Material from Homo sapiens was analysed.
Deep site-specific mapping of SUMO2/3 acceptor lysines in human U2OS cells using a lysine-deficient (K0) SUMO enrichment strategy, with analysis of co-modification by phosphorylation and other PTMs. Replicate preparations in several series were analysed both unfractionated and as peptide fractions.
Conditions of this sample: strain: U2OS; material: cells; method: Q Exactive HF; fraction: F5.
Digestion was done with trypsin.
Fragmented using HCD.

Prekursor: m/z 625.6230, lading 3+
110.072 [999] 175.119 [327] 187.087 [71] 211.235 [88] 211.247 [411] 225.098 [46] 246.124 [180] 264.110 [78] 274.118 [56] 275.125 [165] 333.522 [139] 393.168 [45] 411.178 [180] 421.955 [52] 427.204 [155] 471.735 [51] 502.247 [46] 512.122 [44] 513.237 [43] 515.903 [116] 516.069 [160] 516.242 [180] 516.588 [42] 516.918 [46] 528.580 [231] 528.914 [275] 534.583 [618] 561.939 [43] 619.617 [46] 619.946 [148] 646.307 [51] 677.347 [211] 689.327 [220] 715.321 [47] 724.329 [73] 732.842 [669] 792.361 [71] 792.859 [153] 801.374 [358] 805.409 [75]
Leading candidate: SWHSSFSNHQHLHDR [0.99]
PTMs: none
Elemental formula: C81H111N29O24
Theoretical neutral mass: 1873.8357 Da
Source protein: Chromodomain-helicase-DNA-binding protein 9 (CHD9, Q3L8U1)
Protein's organism: Homo sapiens
Precursor neutral mass: 1873.847 Da
Order not shown by the fragments: S1-W2, S5-N8, H11-L12, H13-D14
Peaks accounted for: [(175.119, "y_1+ +R"), (427.204, "y_3+ +HD"), (677.347, "y_5+ +HL"), (805.409, "y_6+ +Q"), (471.735, "y_7++ +H"), (689.327, "y_11++"), (732.842, "y_12++ +S"), (801.374, "y_13++ +H"), (534.583, "y_13+++"), (274.118, "b_2+ +SW"), (411.178, "b_3+ +H"), (724.329, "y_12-NH3++"), (792.361, "y_13-H2O++"), (792.859, "y_13-NH3++"), (393.168, "b_3-H2O+"), (246.124, "a_2+"), (619.617, "precursor-H2O+++"), (619.946, "precursor-NH3+++"), (225.098, "HS internal"), (110.072, "imm(H)")]